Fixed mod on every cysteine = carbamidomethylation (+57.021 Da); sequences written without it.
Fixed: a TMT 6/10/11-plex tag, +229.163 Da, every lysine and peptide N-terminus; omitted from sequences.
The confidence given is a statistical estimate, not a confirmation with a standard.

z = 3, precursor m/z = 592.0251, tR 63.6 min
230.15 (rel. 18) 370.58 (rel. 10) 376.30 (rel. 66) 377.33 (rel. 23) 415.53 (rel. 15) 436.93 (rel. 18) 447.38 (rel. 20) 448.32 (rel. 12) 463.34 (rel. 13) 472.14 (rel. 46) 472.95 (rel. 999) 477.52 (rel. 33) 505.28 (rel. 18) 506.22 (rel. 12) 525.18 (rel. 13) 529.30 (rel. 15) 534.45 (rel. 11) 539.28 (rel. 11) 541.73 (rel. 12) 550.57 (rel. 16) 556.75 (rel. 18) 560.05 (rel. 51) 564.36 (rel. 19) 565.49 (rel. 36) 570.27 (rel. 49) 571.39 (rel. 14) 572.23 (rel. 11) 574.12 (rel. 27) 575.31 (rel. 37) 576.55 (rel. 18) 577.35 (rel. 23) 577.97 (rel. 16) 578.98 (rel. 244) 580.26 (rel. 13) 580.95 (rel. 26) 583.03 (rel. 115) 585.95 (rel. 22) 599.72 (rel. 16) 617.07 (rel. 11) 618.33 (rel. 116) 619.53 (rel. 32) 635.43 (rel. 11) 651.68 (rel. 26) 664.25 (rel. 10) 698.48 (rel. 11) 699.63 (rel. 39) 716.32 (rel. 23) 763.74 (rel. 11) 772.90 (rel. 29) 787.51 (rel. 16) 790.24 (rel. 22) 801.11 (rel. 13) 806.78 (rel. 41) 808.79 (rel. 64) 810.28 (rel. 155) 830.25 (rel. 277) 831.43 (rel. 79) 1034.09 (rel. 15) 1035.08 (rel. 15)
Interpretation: LEKDPDLEK
Confidence: 0.99
Matched intensity: 59%; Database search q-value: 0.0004; Organism: Homo sapiens; Stretches of unproven order: L1-E2, K3-D4, P5-D6, L7-E8
Fragment matches: 376.30 (y1), 377.33 (y1 M+1), 472.14 (b2), 472.95 (b4²⁺), 578.98 (b6²⁺), 618.33 (y3), 651.68 (y7²⁺), 830.25 (y5), 831.43 (y5 M+1)

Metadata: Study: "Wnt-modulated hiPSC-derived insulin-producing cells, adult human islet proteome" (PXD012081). The sample was obtained from Homo sapiens. The sample: run type: fraction series; material: hiPSC-derived pancreatic endocrine cells and adult pancreatic islets (mixed in TMT pool); extract: basic pH reversed-phase peptide fraction. The digestion used trypsin. The fragmentation method was CID, and the measurements were made on Orbitrap Fusion. Expect fragment mass errors of up to 0.5 m/z.